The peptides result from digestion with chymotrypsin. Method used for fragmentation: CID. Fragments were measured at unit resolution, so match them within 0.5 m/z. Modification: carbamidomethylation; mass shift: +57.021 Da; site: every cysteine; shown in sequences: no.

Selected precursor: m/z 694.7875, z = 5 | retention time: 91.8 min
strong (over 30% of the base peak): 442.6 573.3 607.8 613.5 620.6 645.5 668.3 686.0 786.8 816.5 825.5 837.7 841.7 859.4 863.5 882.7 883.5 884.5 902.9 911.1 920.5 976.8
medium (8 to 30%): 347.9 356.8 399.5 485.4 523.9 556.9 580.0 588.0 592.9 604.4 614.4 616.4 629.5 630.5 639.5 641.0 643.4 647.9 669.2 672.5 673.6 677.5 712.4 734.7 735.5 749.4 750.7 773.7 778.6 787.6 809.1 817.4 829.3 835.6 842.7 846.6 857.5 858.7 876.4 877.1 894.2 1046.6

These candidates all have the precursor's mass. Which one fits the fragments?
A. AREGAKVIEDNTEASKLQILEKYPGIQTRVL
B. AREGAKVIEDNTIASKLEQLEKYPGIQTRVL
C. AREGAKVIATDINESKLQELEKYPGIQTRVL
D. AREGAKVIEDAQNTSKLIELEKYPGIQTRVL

The peptide is AREGAKVIATDINESKLQELEKYPGIQTRVL (C).

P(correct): 0.99
Annotation:
b7^2 356.8
b5 485.4
y9^2 523.9
b11^2 556.9
y10^2 588.0
b6 or b12^2 613.5
y5 616.4
y17^3 668.3
b7 712.4
y13^2 773.7
b15^2 778.6
y7 or y20^3 786.8
b8 or y21^3 825.5
y14^2 837.7
b23^3 863.5
y23^3 882.7
y8 883.5
y8+i 884.5
y15^2 894.2
y24^3 920.5
y9 1046.6